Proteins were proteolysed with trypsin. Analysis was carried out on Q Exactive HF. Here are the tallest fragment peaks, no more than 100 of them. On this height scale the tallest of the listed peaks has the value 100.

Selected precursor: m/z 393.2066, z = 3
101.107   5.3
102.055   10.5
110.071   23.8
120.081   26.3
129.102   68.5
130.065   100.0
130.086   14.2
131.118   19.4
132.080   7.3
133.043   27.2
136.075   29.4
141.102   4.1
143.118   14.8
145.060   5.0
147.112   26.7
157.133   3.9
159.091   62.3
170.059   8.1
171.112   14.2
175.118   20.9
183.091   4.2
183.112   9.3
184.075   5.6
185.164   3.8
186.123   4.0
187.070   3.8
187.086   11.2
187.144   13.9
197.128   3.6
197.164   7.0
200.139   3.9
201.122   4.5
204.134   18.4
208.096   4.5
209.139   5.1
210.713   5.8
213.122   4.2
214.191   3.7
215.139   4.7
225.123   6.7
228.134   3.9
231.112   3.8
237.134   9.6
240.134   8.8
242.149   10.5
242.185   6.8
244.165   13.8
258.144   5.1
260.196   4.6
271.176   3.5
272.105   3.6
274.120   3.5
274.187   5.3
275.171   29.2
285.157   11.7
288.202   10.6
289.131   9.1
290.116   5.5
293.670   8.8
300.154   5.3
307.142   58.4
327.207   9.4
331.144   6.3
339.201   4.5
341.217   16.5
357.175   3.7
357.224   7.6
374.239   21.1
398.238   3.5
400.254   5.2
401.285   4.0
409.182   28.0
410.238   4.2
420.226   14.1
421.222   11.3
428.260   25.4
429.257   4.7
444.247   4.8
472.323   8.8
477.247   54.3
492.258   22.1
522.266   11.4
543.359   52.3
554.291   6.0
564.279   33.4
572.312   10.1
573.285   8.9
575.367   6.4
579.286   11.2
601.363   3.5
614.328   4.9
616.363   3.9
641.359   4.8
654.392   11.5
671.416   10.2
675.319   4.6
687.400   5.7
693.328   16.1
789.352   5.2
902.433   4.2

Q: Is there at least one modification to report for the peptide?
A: Yes. To report: carbamidomethylation on C9.

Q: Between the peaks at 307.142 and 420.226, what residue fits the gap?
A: The gap equals 113.084 and corresponds to leucine or isoleucine (L/I), which has a residue mass of 113.084.

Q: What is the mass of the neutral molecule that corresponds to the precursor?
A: Computed: 1176.598 Da. Method: (m/z − 1.00728) × 3.

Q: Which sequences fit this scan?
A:
1) KLGEWSGLC(+57.02)K	firm, 99%

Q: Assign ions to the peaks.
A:
ion	m/z
a1	101.107
immonium E	102.055
y1-H2O	129.102
y1-NH3	130.086
immonium C(cam)	133.043
b3-H2O^2+	141.102
y1	147.112
immonium W	159.091
a2	214.191
internal SGL-H2O	240.134
b2	242.185
internal SGL	258.144
y2-H2O	289.131
y2-NH3	290.116
internal LGE	300.154
y2	307.142
internal GLC(+57.02)	331.144
b4-H2O	410.238
y3	420.226
y4	477.247
y5	564.279
b5	614.328
Another precursor seems to contribute: HVGDLGNIVAGK/3 at m/z 393.89, with y2 204.134, b2 237.134, y3 275.171, y4 374.239, b4 409.182, b5 522.266, b6 579.286, y6 601.363, b7 693.328